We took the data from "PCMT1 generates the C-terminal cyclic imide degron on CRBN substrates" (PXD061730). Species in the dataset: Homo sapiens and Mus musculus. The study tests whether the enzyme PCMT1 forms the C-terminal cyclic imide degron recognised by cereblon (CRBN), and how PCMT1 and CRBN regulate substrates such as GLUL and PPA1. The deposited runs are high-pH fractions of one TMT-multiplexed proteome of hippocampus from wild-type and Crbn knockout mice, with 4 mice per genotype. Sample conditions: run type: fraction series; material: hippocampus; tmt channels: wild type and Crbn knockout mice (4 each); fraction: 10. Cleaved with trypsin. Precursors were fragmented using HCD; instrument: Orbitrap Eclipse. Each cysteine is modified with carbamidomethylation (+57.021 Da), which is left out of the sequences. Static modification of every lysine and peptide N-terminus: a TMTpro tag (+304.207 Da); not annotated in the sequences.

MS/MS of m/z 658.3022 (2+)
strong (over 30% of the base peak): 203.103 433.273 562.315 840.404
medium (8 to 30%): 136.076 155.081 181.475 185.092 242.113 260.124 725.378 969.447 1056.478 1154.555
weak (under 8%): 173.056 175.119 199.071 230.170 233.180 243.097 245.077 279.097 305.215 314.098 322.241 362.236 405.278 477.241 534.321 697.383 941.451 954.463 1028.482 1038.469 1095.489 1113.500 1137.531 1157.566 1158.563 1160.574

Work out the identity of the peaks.
136.076 -> imm Y | 155.081 -> int. GP | 185.092 -> y2-H2O | 203.103 -> y2 | 242.113 -> y3-H2O | 245.077 -> int. DE | 260.124 -> y3 | 279.097 -> int. YD | 305.215 -> whole tag | 405.278 -> a1 | 433.273 -> b1 | 534.321 -> a2 | 562.315 -> b2 | 697.383 -> a3 | 725.378 -> b3 | 840.404 -> b4 | 941.451 -> a5 | 969.447 -> b5 | 1028.482 -> a6 | 1038.469 -> b6-H2O | 1056.478 -> b6 | 1095.489 -> b7-H2O | 1113.500 -> b7

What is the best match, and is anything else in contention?
QEYDESGPS
Confidence in the match: 99%